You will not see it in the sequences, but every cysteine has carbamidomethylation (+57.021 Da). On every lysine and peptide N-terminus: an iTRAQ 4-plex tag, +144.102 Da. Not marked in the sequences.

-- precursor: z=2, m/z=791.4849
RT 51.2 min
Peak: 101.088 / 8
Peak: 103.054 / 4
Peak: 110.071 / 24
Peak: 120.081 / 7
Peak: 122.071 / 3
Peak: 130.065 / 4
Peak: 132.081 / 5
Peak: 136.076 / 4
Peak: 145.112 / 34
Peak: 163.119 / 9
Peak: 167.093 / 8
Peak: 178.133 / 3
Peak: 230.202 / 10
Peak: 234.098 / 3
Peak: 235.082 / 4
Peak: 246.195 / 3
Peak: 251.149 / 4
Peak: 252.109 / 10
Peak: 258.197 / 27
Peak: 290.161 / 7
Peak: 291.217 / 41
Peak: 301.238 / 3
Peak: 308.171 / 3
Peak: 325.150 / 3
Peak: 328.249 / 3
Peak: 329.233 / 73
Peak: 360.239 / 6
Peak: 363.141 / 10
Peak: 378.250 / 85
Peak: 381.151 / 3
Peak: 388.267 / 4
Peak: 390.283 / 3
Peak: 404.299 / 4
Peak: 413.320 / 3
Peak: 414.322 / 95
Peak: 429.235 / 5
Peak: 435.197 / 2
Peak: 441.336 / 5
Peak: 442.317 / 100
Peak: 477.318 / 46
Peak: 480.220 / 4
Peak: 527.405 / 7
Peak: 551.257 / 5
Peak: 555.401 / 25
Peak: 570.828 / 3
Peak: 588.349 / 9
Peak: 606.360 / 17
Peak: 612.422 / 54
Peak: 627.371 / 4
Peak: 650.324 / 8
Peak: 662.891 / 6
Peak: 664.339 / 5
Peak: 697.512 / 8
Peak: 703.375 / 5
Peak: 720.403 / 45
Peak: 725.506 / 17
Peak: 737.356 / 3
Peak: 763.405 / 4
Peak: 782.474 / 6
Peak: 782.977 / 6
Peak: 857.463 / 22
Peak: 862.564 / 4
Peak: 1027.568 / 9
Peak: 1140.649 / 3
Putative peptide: LAILGIHNEVSK
Estimated confidence: 0.99
Lower-ranked matches: n/a
PTMs: only the fixed ones
Formula: C66[13C]6H124N18[15N]2O19
Explained intensity: 84%
Bond coverage: 11 of 11
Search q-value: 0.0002
Protein: Alpha-actinin-1 (ACTN1, P12814)
Organism: Homo sapiens
Measured neutral mass: 1580.955 Da
Residues the ladder does not order: none
Peak identities: Imm-H 110.07, a1 230.20, internal IH 251.15, internal HN 252.11, b1 258.20, y1 291.22, a2 301.24, internal GIH 308.17, b2 329.23, y2-H2O 360.24, internal HNE-H2O 363.14, y2 378.25, internal HNE 381.15, a3 414.32, y6^2 429.24, b3 442.32, y3 477.32, internal HNEV 480.22, a4 527.41, b4 555.40, y9^2 570.83, y4-H2O 588.35, y4 606.36, b5 612.42, y10^2 627.37, y11^2 662.89, a6 697.51, y5-NH3 703.38, y5 720.40, b6 725.51, p-H2O^2 782.47, p-NH3^2 782.98, y6 857.46, b7 862.56, y8 1027.57, y9 1140.65

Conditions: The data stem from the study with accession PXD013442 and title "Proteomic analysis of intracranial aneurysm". Organism(s): Homo sapiens. Proteins were proteolysed with trypsin. Run on LTQ Orbitrap, fragmented with HCD.